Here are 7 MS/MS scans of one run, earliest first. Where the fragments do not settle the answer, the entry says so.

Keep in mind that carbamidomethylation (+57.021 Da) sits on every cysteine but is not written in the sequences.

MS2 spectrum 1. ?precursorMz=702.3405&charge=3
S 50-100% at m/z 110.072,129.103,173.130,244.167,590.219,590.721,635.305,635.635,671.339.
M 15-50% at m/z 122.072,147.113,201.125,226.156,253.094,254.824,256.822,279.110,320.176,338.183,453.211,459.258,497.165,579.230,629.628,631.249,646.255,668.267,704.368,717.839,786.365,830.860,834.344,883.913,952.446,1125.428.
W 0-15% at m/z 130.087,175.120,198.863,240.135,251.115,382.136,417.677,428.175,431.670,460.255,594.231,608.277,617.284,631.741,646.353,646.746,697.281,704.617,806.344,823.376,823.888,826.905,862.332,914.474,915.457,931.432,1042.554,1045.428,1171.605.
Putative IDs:
1. SIHDEDHVEKKDPDTNPK isolated at M+1 99%
Backbone bonds with an ion: 12 of 17 | Protein match: Acyl-coenzyme A oxidase (PXP2, Q5AJD6)
Fragment assignments: 173.130 (a2); 110.072 (imm(H)); 244.167 (y2); 671.339 (y6); 129.103 (y1-18); 459.258 (y4); 338.183 (b3); 497.165 (int HDED); 253.094 (int HD); 952.446 (y16(2+)); 226.156 (y2-18); 453.211 (b4); 883.913 (y15(2+)); 704.368 (y12(2+)); 834.344 (b7); 147.113 (y1); 201.125 (b2); 320.176 (b3-18); 786.365 (y7); 697.281 (b6); 1042.554 (y9); 417.677 (b7(2+)); 1171.605 (y10); 382.136 (int HDE); 823.376 (b14(2+)); 806.344 (a7); 130.087 (y1-17)

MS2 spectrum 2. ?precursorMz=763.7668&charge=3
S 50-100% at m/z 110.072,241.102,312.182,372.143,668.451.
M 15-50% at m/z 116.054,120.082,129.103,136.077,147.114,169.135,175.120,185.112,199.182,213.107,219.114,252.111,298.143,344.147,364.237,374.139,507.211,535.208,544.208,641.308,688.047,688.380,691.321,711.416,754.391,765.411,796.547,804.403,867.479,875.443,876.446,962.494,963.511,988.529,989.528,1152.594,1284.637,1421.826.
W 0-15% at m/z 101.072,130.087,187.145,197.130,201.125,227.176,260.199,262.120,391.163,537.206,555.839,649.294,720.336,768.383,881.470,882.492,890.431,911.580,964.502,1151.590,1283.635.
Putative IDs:
1. LLHNFELPVDAQDKPVALLR isolated at M+1 90%
Backbone bonds with an ion: 9 of 19 | Protein match: Ribosome biogenesis protein NSA1 (NSA1, Q5A2T0)
Fragment assignments: 110.072 (imm(H)); 668.451 (y6); 120.082 (imm(F)); 175.120 (y1); 199.182 (a2); 711.416 (y13(2+)); 688.380 (y18(3+)+i); 364.237 (b3); 796.547 (y7); 754.391 (b6); 1421.826 (y13); 867.479 (b7); 688.047 (y18(3+)); 391.163 (int NFE); 911.580 (y8); 101.072 (imm(Q)); 555.839 (y10(2+)); 227.176 (b2)

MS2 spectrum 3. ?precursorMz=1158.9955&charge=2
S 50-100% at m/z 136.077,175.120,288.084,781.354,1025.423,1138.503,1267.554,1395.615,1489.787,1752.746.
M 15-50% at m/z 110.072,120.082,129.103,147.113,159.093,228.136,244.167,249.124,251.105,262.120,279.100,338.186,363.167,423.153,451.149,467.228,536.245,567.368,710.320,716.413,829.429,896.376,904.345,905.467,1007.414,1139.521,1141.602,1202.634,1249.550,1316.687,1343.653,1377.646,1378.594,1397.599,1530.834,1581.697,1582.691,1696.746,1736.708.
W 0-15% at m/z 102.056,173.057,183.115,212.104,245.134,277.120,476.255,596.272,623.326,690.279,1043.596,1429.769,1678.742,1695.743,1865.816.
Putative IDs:
1. GDDYIGNWQEIEDANEEYR isolated at M+1 99%
Backbone bonds with an ion: 17 of 18 | Protein match: Uncharacterized protein (AIP5, A0A1D8PPH3)
Fragment assignments: 136.077 (imm(Y)); 288.084 (b3); 1752.746 (y14); 781.354 (y6); 175.120 (y1); 1025.423 (y8); 1395.615 (y11); 1138.503 (y9); 1267.554 (y10); 423.153 (a4); 338.186 (y2); 896.376 (y7); 451.149 (b4); 1582.691 (y12+i); 1581.697 (y12); 159.093 (imm(W)); 1378.594 (y11-17); 251.105 (int DY-28); 467.228 (y3); 1249.550 (y10-18); 1696.746 (y13+i); 279.100 (int DY); 904.345 (b8-17); 710.320 (y5); 1007.414 (y8-18); 596.272 (y4); 173.057 (b2); 102.056 (imm(E)); 1695.743 (y13)

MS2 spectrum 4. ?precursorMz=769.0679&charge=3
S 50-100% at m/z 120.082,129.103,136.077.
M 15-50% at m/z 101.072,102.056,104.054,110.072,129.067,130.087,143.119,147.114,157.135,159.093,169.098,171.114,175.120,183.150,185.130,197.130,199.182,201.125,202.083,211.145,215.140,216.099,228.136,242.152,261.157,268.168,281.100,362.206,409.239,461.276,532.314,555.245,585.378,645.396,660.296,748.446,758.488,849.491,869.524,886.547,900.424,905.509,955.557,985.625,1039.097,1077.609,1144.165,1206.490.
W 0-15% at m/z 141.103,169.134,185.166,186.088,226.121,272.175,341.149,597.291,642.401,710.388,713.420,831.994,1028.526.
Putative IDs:
1. LPSGDYDDTAGNLVQLLAVTNK isolated at M+1 90%
Backbone bonds with an ion: 10 of 21 | Protein match: Cullin-associated NEDD8-dissociated protein 1 (TIP120, Q5ADW3)
Fragment assignments: 136.077 (imm(Y)); 129.103 (y1-18); 101.072 (imm(Q)); 183.150 (a2); 362.206 (y3); 211.145 (b2); 147.114 (y1); 886.547 (y8); 1206.490 (b12); 532.314 (y5); 645.396 (y6); 261.157 (y2); 758.488 (y7); 130.087 (y1-17); 461.276 (y4); 869.524 (y8-17)

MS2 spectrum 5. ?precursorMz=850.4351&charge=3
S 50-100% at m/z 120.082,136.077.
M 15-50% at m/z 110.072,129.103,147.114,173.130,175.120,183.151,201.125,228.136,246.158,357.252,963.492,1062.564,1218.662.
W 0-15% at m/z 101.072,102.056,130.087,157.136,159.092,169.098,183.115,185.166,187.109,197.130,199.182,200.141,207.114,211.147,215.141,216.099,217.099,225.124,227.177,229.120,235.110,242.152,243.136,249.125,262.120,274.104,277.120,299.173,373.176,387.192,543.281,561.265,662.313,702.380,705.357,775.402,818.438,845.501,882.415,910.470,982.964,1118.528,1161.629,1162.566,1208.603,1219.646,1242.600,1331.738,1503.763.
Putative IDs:
1. FNQFINHFNISYLEGGFYPLK isolated at M+1 30%
Fragment assignments: 120.082 (imm(F)); 136.077 (imm(Y)); 129.103 (y1-18); 147.114 (y1); 110.072 (imm(H)); 357.252 (y3); 102.056 (imm(E)); 130.087 (y1-17); 910.470 (y8); 101.072 (imm(Q)); 262.120 (b2)

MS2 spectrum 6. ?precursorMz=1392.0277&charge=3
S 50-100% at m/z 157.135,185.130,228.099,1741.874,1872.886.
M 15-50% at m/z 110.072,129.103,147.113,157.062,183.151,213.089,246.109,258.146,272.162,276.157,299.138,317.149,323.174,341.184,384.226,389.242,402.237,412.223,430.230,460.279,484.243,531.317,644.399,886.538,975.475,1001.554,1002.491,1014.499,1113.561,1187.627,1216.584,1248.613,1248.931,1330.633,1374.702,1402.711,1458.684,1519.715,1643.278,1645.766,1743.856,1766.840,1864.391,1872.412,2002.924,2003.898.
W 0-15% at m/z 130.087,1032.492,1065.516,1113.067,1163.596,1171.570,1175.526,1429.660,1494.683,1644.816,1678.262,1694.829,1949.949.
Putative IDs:
1. AISSAPDGSVFLLHACAHN[+0.9840]PTGLDPNQSQWDEILAALEK 75%
2. AISSAPDGSVFLLHACAHNPTGLDPNQSQWDEILAALEK isolated at M+1 5%
A deamidated peptide is hard to tell from a heavier isotope of the unmodified one.
Protein match: Aspartate aminotransferase (AAT21, Q59N40)
Fragment assignments, taking the likeliest candidate: 157.135 (a2); 185.130 (b2); 1741.874 (y15); 1872.886 (y34(2+)); 228.099 (int SSA-18); 412.223 (b5-18); 460.279 (y4); 341.184 (b4-18); 531.317 (y5); 389.242 (y3); 272.162 (b3); 644.399 (y6); 276.157 (y2); 147.113 (y1); 1113.561 (y20(2+)+i); 1458.684 (y26(2+)); 213.089 (int PD); 484.243 (int PTGLD); 1766.840 (y32(2+)); 1330.633 (y37(3+)); 129.103 (y1-18); 110.072 (imm(H)); 1001.554 (y9); 1187.627 (y10); 258.146 (y2-18); 1402.711 (y12); 886.538 (y8); 430.230 (b5); 246.109 (int SSA); 975.475 (b19(2+)); 1864.391 (y34-17(2+)); 402.237 (a5); 1014.499 (b11-18); 130.087 (y1-17); 1065.516 (b21-18(2+)); 1644.816 (y14); 1113.067 (y20(2+)); 1032.492 (b11); 1949.949 (b19); 1694.829 (y30(2+))

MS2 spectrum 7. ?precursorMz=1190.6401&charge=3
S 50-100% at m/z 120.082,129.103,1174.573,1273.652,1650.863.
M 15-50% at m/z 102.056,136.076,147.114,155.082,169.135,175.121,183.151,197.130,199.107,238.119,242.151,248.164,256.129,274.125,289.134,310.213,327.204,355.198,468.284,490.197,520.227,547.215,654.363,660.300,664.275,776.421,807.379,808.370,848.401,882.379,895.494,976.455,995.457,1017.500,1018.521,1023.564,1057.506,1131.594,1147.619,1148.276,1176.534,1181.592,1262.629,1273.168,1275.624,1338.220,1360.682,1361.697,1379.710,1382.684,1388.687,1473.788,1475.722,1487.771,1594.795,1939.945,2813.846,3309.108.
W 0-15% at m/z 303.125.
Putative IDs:
1. GAPGTVLWLKPGEPIICKPTATVYEVAQLMTAR isolated at M+2 60%
Fragment assignments: 1650.863 (y15); 895.494 (b9); 1181.592 (y10); 1273.168 (y23(2+)); 136.076 (imm(Y)); 1262.629 (y11-18); 1018.521 (y9); 175.121 (y1); 1131.594 (y20(2+)); 102.056 (imm(E))

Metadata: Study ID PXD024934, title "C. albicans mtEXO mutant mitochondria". Origin (species): Candida albicans. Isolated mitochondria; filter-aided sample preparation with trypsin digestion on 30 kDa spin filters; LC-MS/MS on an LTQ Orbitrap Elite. Sample details: material: isolated mitochondria; extract: FASP trypsin digest. Protease for the digest: trypsin. For these measurements the instrument was LTQ Orbitrap Elite and fragmentation was done by HCD.